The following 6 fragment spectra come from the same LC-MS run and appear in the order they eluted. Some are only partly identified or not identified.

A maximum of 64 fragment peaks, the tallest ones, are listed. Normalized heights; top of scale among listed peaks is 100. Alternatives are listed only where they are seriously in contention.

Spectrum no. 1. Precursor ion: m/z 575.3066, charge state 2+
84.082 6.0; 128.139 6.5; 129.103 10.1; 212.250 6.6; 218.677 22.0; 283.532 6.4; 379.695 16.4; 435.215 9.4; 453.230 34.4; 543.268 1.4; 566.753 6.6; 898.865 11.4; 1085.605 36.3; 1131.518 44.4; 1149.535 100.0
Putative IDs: none found

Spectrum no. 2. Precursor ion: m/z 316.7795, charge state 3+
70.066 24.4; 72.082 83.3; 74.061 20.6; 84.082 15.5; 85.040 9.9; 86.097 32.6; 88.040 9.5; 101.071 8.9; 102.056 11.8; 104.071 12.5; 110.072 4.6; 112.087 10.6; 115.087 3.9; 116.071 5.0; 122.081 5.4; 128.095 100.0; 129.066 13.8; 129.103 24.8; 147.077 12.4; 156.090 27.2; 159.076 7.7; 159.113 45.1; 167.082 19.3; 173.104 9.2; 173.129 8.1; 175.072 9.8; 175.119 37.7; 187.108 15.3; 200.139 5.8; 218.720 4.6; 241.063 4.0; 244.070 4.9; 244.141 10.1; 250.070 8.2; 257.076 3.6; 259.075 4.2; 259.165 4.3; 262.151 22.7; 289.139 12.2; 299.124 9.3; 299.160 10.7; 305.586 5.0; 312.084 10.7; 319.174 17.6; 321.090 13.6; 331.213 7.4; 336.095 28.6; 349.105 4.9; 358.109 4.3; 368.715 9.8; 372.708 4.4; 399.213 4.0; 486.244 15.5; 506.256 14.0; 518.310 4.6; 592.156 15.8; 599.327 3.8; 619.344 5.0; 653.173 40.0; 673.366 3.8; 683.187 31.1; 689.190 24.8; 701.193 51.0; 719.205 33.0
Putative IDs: unknown

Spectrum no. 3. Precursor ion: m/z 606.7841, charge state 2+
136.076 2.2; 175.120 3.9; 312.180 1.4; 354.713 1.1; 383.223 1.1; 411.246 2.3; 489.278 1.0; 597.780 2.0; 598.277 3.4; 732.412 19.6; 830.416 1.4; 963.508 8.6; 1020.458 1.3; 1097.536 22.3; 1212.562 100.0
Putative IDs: {"DNEQSDLVHR": "85%", "another sequence or form": "15%"}
Matched intensity: 80%
Protein match: 26S proteasome non-ATPase regulatory subunit 12 (PSMD12, O00232)
Location: 280-289
Species: Homo sapiens
Assignments:
136.076 2.2 (unknown); 175.120 3.9 (y1); 312.180 1.4 (y2); 354.713 1.1 (unknown); 383.223 1.1 (unknown); 411.246 2.3 (y3); 489.278 1.0 (unknown); 597.780 2.0 (parent-H2O++); 598.277 3.4 (parent-NH3++); 732.412 19.6 (unknown); 830.416 1.4 (unknown); 963.508 8.6 (unknown); 1020.458 1.3 (b9-H2O); 1097.536 22.3 (y9); 1212.562 100.0 (parent)

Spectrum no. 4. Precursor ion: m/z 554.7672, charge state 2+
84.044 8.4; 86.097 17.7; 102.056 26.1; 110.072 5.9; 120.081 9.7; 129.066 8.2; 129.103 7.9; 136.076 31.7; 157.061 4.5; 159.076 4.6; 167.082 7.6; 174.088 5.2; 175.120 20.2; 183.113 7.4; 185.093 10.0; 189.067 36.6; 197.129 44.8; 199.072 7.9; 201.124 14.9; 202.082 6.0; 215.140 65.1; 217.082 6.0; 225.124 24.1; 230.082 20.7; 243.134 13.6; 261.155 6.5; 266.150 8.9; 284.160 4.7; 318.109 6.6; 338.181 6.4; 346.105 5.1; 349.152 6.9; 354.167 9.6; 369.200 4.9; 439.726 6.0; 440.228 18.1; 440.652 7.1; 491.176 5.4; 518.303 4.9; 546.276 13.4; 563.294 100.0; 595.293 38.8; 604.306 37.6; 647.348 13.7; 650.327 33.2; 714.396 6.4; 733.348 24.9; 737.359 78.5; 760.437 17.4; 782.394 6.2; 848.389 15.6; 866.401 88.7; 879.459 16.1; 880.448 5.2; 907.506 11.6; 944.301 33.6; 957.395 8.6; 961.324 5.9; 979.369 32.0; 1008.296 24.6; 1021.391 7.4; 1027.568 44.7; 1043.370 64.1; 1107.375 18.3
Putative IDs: {"EIESSPQYR": "98%"}
Matched intensity: 45%
Protein match: Ataxin-2-like protein (ATXN2L, Q8WWM7)
Location: 302-310
Species: Homo sapiens
Assignments:
84.044 8.4 (immonium E-H2O); 86.097 17.7 (immonium L/I); 102.056 26.1 (a1); 110.072 5.9 (unknown); 120.081 9.7 (unknown); 129.066 8.2 (unknown); 129.103 7.9 (unknown); 136.076 31.7 (immonium Y); 157.061 4.5 (unknown); 159.076 4.6 (unknown); 167.082 7.6 (internal SP-H2O); 174.088 5.2 (unknown); 175.120 20.2 (y1); 183.113 7.4 (unknown); 185.093 10.0 (internal SP); 189.067 36.6 (unknown); 197.129 44.8 (unknown); 199.072 7.9 (internal ES-H2O); 201.124 14.9 (unknown); 202.082 6.0 (unknown); 215.140 65.1 (a2); 217.082 6.0 (internal ES); 225.124 24.1 (b2-H2O); 230.082 20.7 (unknown); 243.134 13.6 (b2); 261.155 6.5 (unknown); 266.150 8.9 (unknown); 284.160 4.7 (unknown); 318.109 6.6 (unknown); 338.181 6.4 (y2); 346.105 5.1 (unknown); 349.152 6.9 (unknown); 354.167 9.6 (b3-H2O); 369.200 4.9 (unknown); 439.726 6.0 (unknown); 440.228 18.1 (unknown); 440.652 7.1 (unknown); 491.176 5.4 (unknown); 518.303 4.9 (unknown); 546.276 13.4 (unknown); 563.294 100.0 (y4); 595.293 38.8 (unknown); 604.306 37.6 (unknown); 647.348 13.7 (unknown); 650.327 33.2 (y5); 714.396 6.4 (unknown); 733.348 24.9 (unknown); 737.359 78.5 (y6); 760.437 17.4 (unknown); 782.394 6.2 (unknown); 848.389 15.6 (y7-H2O); 866.401 88.7 (y7); 879.459 16.1 (unknown); 880.448 5.2 (unknown); 907.506 11.6 (unknown); 944.301 33.6 (unknown); 957.395 8.6 (unknown); 961.324 5.9 (unknown); 979.369 32.0 (unknown); 1008.296 24.6 (unknown); 1021.391 7.4 (unknown); 1027.568 44.7 (unknown); 1043.370 64.1 (unknown); 1107.375 18.3 (unknown)

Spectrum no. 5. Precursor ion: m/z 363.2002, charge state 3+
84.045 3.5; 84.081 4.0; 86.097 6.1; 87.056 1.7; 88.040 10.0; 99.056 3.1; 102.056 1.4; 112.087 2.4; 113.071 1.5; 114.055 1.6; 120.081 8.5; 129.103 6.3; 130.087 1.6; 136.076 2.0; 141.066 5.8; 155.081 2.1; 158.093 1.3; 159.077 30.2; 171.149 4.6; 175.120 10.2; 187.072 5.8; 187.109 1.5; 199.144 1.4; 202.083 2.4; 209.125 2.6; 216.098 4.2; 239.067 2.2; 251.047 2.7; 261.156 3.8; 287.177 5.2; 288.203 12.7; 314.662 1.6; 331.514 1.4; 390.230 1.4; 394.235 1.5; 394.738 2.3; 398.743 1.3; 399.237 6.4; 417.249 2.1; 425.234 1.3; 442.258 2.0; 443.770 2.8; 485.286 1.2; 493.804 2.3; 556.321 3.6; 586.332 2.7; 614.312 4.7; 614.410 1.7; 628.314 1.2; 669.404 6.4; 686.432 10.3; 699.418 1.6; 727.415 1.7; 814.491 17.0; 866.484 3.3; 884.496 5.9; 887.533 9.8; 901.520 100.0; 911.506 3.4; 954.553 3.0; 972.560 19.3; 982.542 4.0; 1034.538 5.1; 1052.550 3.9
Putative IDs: {"DASLQRIER": "70%", "DASQLRIER": "5%", "another sequence or form": "25%"}
Assignments (top candidate):
84.045 3.5 (immonium E-H2O); 84.081 4.0 (unknown); 86.097 6.1 (immonium L/I); 87.056 1.7 (unknown); 88.040 10.0 (a1); 99.056 3.1 (unknown); 102.056 1.4 (immonium E); 112.087 2.4 (immonium R-NH3); 113.071 1.5 (unknown); 114.055 1.6 (unknown); 120.081 8.5 (unknown); 129.103 6.3 (unknown); 130.087 1.6 (unknown); 136.076 2.0 (unknown); 141.066 5.8 (unknown); 155.081 2.1 (unknown); 158.093 1.3 (y1-NH3); 159.077 30.2 (a2); 171.149 4.6 (unknown); 175.120 10.2 (y1); 187.072 5.8 (b2); 187.109 1.5 (unknown); 199.144 1.4 (unknown); 202.083 2.4 (unknown); 209.125 2.6 (y3++); 216.098 4.2 (unknown); 239.067 2.2 (unknown); 251.047 2.7 (unknown); 261.156 3.8 (unknown); 287.177 5.2 (y4++); 288.203 12.7 (unknown); 314.662 1.6 (unknown); 331.514 1.4 (unknown); 390.230 1.4 (unknown); 394.235 1.5 (unknown); 394.738 2.3 (unknown); 398.743 1.3 (y6-H2O++); 399.237 6.4 (y3-H2O); 417.249 2.1 (y3); 425.234 1.3 (unknown); 442.258 2.0 (y7-H2O++); 443.770 2.8 (unknown); 485.286 1.2 (internal SLQR); 493.804 2.3 (unknown); 556.321 3.6 (y4-NH3); 586.332 2.7 (unknown); 614.312 4.7 (unknown); 614.410 1.7 (unknown); 628.314 1.2 (unknown); 669.404 6.4 (unknown); 686.432 10.3 (unknown); 699.418 1.6 (unknown); 727.415 1.7 (unknown); 814.491 17.0 (y6); 866.484 3.3 (unknown); 884.496 5.9 (y7-NH3); 887.533 9.8 (unknown); 901.520 100.0 (y7); 911.506 3.4 (unknown); 954.553 3.0 (y8-H2O); 972.560 19.3 (y8); 982.542 4.0 (unknown); 1034.538 5.1 (unknown); 1052.550 3.9 (unknown)

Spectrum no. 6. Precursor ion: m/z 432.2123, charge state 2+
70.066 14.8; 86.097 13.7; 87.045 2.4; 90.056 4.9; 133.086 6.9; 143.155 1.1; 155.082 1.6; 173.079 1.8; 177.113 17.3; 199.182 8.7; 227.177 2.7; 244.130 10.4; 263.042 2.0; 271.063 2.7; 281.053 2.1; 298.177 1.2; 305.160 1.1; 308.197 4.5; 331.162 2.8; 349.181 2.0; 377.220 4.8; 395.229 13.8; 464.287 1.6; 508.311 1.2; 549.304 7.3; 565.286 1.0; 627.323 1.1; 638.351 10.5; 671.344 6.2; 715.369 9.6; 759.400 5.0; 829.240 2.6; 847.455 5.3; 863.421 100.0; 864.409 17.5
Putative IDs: unknown

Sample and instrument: Taxonomy: Homo sapiens. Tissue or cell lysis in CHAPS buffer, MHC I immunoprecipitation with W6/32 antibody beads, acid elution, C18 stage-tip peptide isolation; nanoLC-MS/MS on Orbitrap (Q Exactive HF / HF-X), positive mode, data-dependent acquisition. Recorded for this sample: extract: MHC class I immunoprecipitated peptides. Digestion: none; peptides measured without protease treatment.